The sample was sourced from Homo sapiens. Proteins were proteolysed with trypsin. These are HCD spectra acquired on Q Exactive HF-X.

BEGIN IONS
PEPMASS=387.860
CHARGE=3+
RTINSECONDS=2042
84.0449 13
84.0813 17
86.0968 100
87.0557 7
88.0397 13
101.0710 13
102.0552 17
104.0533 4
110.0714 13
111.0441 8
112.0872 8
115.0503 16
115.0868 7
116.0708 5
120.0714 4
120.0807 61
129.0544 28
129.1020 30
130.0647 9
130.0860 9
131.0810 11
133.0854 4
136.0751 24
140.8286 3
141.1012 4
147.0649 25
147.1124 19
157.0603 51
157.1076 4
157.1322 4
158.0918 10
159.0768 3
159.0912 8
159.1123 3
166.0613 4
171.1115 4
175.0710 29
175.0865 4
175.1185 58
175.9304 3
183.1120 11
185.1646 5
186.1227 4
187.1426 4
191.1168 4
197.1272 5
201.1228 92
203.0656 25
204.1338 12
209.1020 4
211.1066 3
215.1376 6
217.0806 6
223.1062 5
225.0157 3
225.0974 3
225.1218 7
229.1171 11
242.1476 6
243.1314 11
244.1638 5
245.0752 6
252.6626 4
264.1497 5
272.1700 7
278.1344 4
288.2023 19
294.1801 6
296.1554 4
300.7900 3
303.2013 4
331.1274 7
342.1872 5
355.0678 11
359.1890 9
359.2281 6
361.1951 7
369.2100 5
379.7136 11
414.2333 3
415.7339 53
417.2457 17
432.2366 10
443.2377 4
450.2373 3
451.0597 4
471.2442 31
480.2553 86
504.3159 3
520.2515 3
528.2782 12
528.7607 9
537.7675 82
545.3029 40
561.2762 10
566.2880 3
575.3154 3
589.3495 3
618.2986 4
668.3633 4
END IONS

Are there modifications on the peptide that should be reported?
No.

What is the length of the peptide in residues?
9 amino acid residues.

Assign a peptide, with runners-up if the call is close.
SDELREAWR - 0.99

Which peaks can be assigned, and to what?
84.04 imm. E-H2O
86.10 imm. L/I
88.04 imm. D
102.06 imm. E
112.09 imm. R-NH3
157.11 y1-H2O
158.09 y1-NH3
159.09 imm. W
175.07 a2
175.12 y1
203.07 b2
359.19 y5 2+
361.20 y2
415.73 y6 2+
432.24 y3
480.26 y7 2+
528.28 internal-ELRE
528.76 y8-H2O 2+
537.77 y8 2+
561.28 y4

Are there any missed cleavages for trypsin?
1 left uncut: after R5.

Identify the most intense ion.
m/z 86.0968 is imm. L/I: the immonium ion of leucine or isoleucine.

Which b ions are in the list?
b2.